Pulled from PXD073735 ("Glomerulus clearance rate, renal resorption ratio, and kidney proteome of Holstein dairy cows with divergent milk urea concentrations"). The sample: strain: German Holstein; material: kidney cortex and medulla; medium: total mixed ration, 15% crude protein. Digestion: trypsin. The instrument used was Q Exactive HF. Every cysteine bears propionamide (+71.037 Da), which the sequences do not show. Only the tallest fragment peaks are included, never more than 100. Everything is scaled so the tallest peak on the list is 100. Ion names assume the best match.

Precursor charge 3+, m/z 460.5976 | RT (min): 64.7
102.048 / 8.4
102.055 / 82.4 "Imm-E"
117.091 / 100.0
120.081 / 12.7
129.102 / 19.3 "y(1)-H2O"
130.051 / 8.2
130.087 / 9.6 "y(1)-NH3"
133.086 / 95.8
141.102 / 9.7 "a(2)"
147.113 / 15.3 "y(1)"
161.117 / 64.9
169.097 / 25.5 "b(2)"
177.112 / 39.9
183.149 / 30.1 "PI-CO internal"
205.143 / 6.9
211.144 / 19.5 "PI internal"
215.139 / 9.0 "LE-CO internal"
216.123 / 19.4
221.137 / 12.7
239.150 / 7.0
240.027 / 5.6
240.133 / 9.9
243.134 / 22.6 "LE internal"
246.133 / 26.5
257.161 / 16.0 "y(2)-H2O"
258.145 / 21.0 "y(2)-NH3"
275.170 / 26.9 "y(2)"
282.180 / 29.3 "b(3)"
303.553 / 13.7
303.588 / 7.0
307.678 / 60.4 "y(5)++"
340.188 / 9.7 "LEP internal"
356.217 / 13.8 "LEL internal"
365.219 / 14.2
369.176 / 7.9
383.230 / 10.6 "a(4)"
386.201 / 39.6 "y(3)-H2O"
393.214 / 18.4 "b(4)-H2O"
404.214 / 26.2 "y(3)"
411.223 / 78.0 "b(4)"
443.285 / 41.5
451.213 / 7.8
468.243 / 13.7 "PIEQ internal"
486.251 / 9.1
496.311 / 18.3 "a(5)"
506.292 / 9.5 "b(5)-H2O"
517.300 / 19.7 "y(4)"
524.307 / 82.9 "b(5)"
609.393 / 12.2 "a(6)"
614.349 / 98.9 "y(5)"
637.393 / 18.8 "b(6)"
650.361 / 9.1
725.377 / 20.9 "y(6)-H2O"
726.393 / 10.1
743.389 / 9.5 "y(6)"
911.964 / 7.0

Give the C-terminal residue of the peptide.
Lysine, i.e. K.

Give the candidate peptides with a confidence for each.
1. PALELLEPIEQK [99%]

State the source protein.
Rab GDP dissociation inhibitor beta (GDI2, P50397), residues 368 to 379.

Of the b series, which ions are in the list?
b2, b3, b4, b5 and b6.

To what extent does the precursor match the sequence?
The theoretical value, m/z 460.5975, yields a relative error of +0.1 ppm.